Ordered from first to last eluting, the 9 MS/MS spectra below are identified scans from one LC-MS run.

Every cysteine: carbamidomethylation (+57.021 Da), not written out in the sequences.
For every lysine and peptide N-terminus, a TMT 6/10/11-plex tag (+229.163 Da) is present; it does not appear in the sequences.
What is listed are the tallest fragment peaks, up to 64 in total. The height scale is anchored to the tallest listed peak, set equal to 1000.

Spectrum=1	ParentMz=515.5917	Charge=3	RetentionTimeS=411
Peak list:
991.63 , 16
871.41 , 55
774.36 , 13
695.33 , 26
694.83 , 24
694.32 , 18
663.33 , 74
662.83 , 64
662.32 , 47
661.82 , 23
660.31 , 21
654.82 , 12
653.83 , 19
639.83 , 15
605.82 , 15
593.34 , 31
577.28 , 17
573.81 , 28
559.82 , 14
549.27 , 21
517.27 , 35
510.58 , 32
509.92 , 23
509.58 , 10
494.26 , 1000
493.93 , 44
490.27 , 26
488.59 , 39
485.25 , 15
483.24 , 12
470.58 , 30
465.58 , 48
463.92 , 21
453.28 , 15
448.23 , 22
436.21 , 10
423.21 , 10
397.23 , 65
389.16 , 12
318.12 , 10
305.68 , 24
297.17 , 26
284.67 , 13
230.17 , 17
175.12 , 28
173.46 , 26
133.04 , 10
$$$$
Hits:
  SHRPNM[Oxidation]ELCR, probability 90%
Fragment matches: immonium C(cam) (133.04), y1 (175.12), tag ion (230.17), b3-NH3 2+ (297.17), b3 2+ (305.68), y2-NH3 (318.12), y3 (448.23), precursor-CH4SO 3+ (494.26), precursor-H2O 3+ (509.58), precursor-NH3 3+ (509.92), b7 2+ (549.27), y4 (577.28), b3-NH3 (593.34), b8 2+ (605.82), y5-CH4SO (660.31), y6-CH4SO (774.36), y7-CH4SO (871.41)

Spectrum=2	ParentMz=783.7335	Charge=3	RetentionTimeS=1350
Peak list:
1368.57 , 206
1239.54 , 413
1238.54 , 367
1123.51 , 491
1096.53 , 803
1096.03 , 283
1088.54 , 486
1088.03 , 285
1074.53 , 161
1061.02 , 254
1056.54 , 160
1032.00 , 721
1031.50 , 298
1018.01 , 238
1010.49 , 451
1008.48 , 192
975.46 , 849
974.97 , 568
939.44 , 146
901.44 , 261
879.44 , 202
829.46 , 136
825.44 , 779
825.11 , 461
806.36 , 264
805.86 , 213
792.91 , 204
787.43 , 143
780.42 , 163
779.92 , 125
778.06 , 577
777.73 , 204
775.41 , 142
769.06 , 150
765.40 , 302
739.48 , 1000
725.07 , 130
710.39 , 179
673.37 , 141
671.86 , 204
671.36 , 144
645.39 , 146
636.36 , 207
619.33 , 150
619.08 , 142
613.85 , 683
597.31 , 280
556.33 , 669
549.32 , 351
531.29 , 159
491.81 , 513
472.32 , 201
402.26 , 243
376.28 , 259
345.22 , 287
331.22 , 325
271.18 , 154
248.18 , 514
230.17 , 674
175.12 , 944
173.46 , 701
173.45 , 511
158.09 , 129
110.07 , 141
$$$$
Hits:
  TAFSENEDDESRPAVALIR, probability 99%
Fragment matches: y1-NH3 (158.09), y1 (175.12), tag ion (230.17), y2-NH3 (271.18), b1 (331.22), b2 (402.26), y4 (472.32), y9 2+ (491.81), b3 (549.32), y10 2+ (556.33), y11 2+ (613.85), b4 (636.36), y12 2+ (671.36), y12 2+ 13C (671.86), y7 (739.48), b5 (765.40), precursor-H2O 3+ (777.73), precursor-NH3 3+ (778.06), y14 2+ (792.91), b12 2+ (805.86), b12 2+ 13C (806.36), b6 (879.44), b15 2+ (939.44), b16 2+ (974.97), b16 2+ 13C (975.46), b7 (1008.48), b17 2+ (1031.50), b17 2+ 13C (1032.00), b8 (1123.51), b9 (1238.54), b9 13C (1239.54)

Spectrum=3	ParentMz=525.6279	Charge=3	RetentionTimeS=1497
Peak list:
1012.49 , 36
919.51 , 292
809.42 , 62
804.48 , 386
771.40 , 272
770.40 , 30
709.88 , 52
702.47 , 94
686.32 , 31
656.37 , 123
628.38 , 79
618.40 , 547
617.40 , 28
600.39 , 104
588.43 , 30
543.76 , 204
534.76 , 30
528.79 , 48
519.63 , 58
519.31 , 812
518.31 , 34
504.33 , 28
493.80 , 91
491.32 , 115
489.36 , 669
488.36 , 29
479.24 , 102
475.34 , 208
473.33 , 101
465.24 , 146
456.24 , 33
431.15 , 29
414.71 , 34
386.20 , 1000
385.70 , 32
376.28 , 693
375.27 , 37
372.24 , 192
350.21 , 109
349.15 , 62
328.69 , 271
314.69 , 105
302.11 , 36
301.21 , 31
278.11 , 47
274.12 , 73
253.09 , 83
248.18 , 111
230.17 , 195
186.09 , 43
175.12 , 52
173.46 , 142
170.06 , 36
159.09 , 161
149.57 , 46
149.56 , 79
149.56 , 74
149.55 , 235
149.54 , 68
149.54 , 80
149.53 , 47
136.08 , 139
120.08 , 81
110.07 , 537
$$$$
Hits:
  AAFHDWELK, probability 99%
Fragment matches: immonium H (110.07), immonium F (120.08), immonium W (159.09), tag ion (230.17), int(HD) (253.09), int(DW-CO) (274.12), b1 (301.21), int(DW) (302.11), b4 2+ (328.69), b2 (372.24), y1 (376.28), b5 2+ (386.20), int(DWE) (431.15), b6 2+ (479.24), y2 (489.36), a3 (491.32), b3 (519.31), precursor-H2O 3+ (519.63), y6 2+ (528.79), b7-H2O 2+ (534.76), b7 2+ (543.76), y3-H2O (600.39), y3 (618.40), a4 (628.38), b4 (656.37), b5 (771.40), y4 (804.48), y5 (919.51)

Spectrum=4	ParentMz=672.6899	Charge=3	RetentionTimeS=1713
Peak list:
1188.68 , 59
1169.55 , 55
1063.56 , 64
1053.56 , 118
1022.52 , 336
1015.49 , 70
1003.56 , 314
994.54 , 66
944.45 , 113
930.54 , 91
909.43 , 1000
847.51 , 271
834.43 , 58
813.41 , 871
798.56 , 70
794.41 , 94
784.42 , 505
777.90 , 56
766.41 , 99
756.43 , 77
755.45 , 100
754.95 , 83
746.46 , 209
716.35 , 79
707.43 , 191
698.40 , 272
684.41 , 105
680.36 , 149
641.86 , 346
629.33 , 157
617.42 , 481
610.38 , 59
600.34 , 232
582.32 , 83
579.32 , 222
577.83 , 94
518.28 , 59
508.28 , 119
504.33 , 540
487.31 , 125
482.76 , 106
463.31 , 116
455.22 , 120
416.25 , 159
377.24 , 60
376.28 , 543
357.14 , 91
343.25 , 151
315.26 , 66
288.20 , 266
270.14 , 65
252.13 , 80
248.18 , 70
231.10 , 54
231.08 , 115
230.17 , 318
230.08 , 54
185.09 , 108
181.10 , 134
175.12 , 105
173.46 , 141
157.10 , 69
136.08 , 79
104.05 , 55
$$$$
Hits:
  FMATNDLM[Oxidation]TELQK, probability 99%
Fragment matches: immonium M (104.05), tag ion (230.17), y1 (376.28), b1 (377.24), y2-NH3 (487.31), y2 (504.33), b2 (508.28), b3 (579.32), y3 (617.42), b4 (680.36), y4 (746.46), a5 (766.41), b5 (794.41), y5 (847.51), b6 (909.43), y6-CH4SO (930.54), y6 (994.54), b7 (1022.52), b8 (1169.55)

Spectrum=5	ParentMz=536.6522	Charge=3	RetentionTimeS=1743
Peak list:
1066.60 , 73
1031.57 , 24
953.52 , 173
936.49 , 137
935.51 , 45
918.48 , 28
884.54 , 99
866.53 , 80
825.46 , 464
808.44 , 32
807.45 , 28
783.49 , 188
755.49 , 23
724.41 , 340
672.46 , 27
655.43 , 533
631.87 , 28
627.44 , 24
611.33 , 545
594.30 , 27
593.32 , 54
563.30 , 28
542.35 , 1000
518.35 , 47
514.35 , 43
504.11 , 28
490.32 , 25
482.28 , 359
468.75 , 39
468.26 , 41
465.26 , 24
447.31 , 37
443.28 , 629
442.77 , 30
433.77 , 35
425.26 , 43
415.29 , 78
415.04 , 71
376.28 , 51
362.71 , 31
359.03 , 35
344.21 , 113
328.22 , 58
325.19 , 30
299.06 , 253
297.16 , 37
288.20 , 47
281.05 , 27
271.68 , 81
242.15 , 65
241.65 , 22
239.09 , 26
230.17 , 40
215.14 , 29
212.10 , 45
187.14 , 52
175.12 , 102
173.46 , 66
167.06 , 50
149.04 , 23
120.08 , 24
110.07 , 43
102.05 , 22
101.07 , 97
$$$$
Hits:
  NVVLQTLEGHLR, probability 99%
Fragment matches: immonium Q (101.07), immonium E (102.05), immonium H (110.07), y1 (175.12), int(TL-CO) (187.14), int(TL) (215.14), tag ion (230.17), y4 2+ (241.65), int(LQ) (242.15), y2 (288.20), y5-H2O 2+ (297.16), b1 (344.21), y6 2+ (362.71), a2 (415.29), y3 (425.26), b2 (443.28), y4-NH3 (465.26), y8-H2O 2+ (468.26), y8-NH3 2+ (468.75), y4 (482.28), a3 (514.35), b3 (542.35), y5-H2O (593.32), y5-NH3 (594.30), y5 (611.33), a4 (627.44), b4 (655.43), y6 (724.41), a5 (755.49), b5 (783.49), y7-H2O (807.45), y7-NH3 (808.44), y7 (825.46), b6-H2O (866.53), b6 (884.54), y8-H2O (935.51), y8-NH3 (936.49), y8 (953.52), y9 (1066.60)

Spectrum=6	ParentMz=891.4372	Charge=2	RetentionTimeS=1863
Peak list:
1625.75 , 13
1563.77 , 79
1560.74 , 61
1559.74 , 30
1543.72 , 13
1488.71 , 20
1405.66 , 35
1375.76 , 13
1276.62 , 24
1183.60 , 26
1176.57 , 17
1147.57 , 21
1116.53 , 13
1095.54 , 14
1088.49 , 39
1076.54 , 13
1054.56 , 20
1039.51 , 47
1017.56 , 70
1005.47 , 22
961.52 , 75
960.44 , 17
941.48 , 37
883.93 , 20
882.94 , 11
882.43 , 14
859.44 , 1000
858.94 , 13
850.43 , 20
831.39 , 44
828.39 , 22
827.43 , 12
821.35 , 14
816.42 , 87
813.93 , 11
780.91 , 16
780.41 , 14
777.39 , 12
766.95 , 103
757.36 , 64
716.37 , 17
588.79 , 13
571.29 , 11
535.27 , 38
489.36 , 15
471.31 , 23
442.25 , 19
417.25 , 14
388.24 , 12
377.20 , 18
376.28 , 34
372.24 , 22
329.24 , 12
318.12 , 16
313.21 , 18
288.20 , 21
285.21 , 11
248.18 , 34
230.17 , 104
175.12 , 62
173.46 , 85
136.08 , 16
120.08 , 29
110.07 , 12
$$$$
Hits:
  M[Oxidation]EEADALIESLCR, probability 90%
Fragment matches: y1 (175.12), tag ion (230.17), y2-NH3 (318.12), b1 (377.20), b2-CH4SO (442.25), y4 (535.27), b3-CH4SO (571.29), b5-CH4SO (757.36), y6 (777.39), b5 (821.35), b6-CH4SO (828.39), precursor-CH4SO 2+ (859.44), precursor-H2O 2+ (882.43), b7-CH4SO (941.48), y8 (961.52), b7 (1005.47), b8-CH4SO (1054.56), y9 (1076.54), y10 (1147.57), b9-CH4SO (1183.60), y11 (1276.62), y12 (1405.66)

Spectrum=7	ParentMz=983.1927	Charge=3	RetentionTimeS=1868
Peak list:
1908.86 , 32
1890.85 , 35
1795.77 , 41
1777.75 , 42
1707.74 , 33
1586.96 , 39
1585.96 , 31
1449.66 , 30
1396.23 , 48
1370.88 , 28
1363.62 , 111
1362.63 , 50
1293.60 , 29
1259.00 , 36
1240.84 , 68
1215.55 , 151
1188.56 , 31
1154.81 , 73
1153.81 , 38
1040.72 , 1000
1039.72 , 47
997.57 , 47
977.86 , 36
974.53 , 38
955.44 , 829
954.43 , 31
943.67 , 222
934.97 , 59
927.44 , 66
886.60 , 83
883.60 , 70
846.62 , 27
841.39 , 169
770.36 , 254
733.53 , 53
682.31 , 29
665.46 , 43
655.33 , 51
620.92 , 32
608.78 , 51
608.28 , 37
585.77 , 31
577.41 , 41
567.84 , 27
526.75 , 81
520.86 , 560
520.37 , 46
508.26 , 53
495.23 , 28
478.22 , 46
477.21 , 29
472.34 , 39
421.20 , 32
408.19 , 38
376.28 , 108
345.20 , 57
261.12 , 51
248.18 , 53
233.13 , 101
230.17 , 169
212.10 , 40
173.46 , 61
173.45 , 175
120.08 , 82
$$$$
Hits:
  DYFDANPYFSEESLPPIKK, probability 99%
Fragment matches: immonium F (120.08), int(NP) (212.10), tag ion (230.17), int(PY-CO) (233.13), int(PY) (261.12), b1 (345.20), y1 (376.28), int(PYF) (408.19), y4 2+ (472.34), int(PYFS) (495.23), b2 (508.26), y5 2+ (520.86), y6 2+ (577.41), y7 2+ (620.92), b3 (655.33), int(PPIK) (665.46), y2 (733.53), b4 (770.36), b5 (841.39), y3 (846.62), a6 (927.44), y4 (943.67), b6 (955.44), y5 (1040.72), y6 (1153.81), b8 (1215.55), y7 (1240.84), b9 (1362.63), b10 (1449.66), y10 (1585.96), y10 13C (1586.96), b12 (1707.74), b13-NH3 (1777.75)

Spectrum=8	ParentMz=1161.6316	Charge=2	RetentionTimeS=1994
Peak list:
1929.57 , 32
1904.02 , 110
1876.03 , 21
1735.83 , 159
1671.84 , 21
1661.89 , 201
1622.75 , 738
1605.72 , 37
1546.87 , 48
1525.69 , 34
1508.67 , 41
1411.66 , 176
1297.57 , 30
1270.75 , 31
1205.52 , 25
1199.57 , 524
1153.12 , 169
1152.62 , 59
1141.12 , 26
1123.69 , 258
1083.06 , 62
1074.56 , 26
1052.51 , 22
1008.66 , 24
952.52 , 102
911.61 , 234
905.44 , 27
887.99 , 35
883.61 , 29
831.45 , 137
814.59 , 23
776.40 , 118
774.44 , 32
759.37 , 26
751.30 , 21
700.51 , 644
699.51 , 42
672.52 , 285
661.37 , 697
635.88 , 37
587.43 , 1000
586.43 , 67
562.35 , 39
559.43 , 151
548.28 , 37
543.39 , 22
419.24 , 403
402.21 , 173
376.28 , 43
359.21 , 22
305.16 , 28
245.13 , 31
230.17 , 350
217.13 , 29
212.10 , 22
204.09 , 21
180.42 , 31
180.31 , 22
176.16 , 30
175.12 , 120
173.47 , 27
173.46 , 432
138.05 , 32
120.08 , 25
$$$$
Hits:
  KIPNPDFFEDLEPFR, probability 99%
Fragment matches: immonium F (120.08), y1 (175.12), int(PN) (212.10), int(PF-CO) (217.13), tag ion (230.17), int(PF) (245.13), y2-NH3 (305.16), y3-NH3 (402.21), y3 (419.24), y4 (548.28), a1 (559.43), b1 (587.43), b7 2+ (635.88), y5 (661.37), a2 (672.52), b2 (700.51), int(PDFFED) (751.30), y6-NH3 (759.37), y6 (776.40), b10 2+ (831.45), a4 (883.61), b11 2+ (887.99), y7 (905.44), b4 (911.61), b12 2+ (952.52), b5 (1008.66), y8 (1052.51), b6 (1123.69), precursor-H2O 2+ (1152.62), precursor-NH3 2+ (1153.12), y9 (1199.57), b7 (1270.75), y10-NH3 (1297.57), y11 (1411.66), y12-NH3 (1508.67), y12 (1525.69), b9 (1546.87), y13-NH3 (1605.72), y13 (1622.75), b10 (1661.89), y14 (1735.83), a12 (1876.03), b12 (1904.02)

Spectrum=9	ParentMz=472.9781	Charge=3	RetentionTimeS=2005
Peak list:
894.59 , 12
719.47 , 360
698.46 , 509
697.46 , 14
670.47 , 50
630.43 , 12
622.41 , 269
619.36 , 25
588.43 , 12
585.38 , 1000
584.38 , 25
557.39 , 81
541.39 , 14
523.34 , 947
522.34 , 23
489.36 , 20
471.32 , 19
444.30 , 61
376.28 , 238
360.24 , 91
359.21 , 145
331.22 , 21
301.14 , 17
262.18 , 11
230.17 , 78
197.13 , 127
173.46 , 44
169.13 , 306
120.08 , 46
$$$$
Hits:
  EILIPVFK, probability 99%
Fragment matches: immonium F (120.08), int(PV-CO) (169.13), int(PV) (197.13), tag ion (230.17), y2 2+ (262.18), a1 (331.22), b1 (359.21), y4 2+ (360.24), y1 (376.28), a2 (444.30), y2 (523.34), a3 (557.39), b3 (585.38), y3 (622.41), a4 (670.47), b4 (698.46), y4 (719.47), b6 (894.59)

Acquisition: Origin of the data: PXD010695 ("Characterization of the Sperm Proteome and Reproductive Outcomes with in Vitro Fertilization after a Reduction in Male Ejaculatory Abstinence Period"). Derived from Homo sapiens. Sample conditions: material: sperm from semen; clinical group: normal. The digesting enzyme was trypsin. The spectra come from Orbitrap Fusion, and fragmentation was by HCD.